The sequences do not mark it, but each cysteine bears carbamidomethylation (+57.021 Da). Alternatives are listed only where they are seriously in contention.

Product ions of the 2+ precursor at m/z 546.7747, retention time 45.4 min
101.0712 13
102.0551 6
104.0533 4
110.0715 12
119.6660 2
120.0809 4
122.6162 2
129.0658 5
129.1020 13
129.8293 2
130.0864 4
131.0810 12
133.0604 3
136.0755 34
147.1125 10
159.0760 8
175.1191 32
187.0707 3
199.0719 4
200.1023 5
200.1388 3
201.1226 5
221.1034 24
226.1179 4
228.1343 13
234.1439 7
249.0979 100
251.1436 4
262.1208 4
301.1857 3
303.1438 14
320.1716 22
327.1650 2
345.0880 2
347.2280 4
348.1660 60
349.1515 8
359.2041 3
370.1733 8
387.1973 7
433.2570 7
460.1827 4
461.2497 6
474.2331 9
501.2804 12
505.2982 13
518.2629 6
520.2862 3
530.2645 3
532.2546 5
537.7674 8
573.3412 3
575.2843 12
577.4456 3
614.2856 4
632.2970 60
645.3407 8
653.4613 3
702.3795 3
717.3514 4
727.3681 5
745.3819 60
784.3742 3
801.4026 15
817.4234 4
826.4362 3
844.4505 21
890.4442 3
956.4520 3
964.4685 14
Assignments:
* 175.1191 = y1 +R
* 387.1973 = y3 +PD
* 474.2331 = y4 +S
* 632.2970 = y6 +GT
* 745.3819 = y7 +L
* 844.4505 = y8 +V
* 249.0979 = b2 +[-17.0265]-QH
* 348.1660 = b3 +V
* 461.2497 = b4 +L
* 370.1733 = y3-NH3
* 614.2856 = y6-H2O
* 727.3681 = y7-H2O
* 826.4362 = y8-H2O
* 221.1034 = a2
* 320.1716 = a3
* 433.2570 = a4
* 537.7674 = prec-H2O²⁺
* 131.0810 = int(GT-CO)
* 159.0760 = int(GT)
* 101.0712 = imm Q
* 110.0715 = imm H
Possible sequences: {"[-17.0265]-QHVLGTSPDR": "99%"}
Mods: cyclisation to pyroglutamate on the N-terminus
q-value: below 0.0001
Observed mass: 1091.535 Da
Stretches of unproven order: Q1-H2, G5-T6, P8-D9

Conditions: The origin of the sample is Mus musculus. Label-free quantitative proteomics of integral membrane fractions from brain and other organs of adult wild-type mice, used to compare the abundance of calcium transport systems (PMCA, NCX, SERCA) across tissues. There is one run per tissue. The sample: genotype: wild type; material: forebrain; extract: integral membrane fraction (carbonate-extracted); time: adult. Peptides were produced with trypsin as the protease.